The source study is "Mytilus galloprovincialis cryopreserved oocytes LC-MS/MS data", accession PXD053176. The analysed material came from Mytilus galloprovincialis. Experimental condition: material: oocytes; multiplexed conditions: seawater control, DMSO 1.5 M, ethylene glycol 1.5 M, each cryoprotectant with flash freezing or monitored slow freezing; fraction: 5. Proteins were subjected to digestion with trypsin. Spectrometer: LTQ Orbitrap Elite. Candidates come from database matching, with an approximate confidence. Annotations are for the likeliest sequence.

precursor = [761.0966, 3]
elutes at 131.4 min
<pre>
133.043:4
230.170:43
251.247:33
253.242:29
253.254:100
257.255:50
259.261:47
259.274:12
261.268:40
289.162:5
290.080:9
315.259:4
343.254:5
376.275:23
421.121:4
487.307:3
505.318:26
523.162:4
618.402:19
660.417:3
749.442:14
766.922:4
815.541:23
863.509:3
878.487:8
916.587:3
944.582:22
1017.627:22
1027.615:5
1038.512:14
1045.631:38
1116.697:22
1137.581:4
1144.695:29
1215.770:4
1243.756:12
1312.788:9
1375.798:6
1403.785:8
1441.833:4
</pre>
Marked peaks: 376.275 y1 +K[+229.1629]; 505.318 y2 +E; 618.402 y3 +I; 749.442 y4 +M; 878.487 y5 +E; 1038.512 y6 +C[+57.0215]; 1137.581 y7 +V; 343.254 b1 +[+229.1629]-L; 815.541 b3 +K[+229.1629]D; 944.582 b4 +E; 1045.631 b5 +T; 1144.695 b6 +V; 1243.756 b7 +V; 1403.785 b8 +C[+57.0215]; 766.922 b9^2+ +E; 487.307 y2-18; 1027.615 b5-18; 315.259 a1; 916.587 a4; 1017.627 a5; 1116.697 a6; 1215.770 a7; 1375.798 a8; 421.121 int. C[+57.0215]EM; 133.043 imm. C(cam); 230.170 intact tag
Best candidate: [+229.1629]-LK[+229.1629]DETVVC[+57.0215]EMIEK[+229.1629]
Est. probability: 99%
Mods: a TMT 6/10/11-plex tag on the N-terminus, a TMT 6/10/11-plex tag on K2, carbamidomethylation on C8 and a TMT 6/10/11-plex tag on K13; Molecular formula: C91[13C]12H176N19[15N]3O30S2; Calculated monoisotopic mass: 2280.2678 Da; Mass error: +0.1 ppm; Bond coverage: 11 of 12; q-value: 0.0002; From protein: Eukaryotic translation initiation factor 3 subunit C (MGAL_10B020145, A0A8B6D4L3); Residues the ladder does not order: K2-D3